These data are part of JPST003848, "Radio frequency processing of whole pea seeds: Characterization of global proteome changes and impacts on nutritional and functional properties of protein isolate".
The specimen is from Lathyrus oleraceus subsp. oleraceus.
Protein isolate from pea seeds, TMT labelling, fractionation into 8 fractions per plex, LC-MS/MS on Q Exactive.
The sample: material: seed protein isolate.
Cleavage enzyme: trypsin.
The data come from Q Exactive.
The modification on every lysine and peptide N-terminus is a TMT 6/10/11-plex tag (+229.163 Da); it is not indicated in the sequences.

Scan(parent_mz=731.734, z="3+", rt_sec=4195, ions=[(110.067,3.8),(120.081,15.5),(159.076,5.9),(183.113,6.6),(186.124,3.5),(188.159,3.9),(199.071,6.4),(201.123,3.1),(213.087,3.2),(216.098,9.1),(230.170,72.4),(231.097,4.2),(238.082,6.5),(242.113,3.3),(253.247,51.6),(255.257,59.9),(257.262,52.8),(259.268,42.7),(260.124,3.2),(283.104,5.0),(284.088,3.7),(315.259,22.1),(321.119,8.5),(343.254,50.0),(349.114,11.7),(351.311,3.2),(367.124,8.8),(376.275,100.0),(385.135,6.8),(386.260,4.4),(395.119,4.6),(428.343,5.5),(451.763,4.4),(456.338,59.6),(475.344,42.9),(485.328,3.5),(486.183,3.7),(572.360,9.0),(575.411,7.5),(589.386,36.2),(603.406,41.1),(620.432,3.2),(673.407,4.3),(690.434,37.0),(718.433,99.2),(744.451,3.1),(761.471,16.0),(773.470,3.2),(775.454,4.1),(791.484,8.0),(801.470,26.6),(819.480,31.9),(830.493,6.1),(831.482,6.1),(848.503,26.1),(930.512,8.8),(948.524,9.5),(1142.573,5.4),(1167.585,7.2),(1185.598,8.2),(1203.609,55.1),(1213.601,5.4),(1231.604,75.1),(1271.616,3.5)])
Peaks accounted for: none made
Possible peptides: none found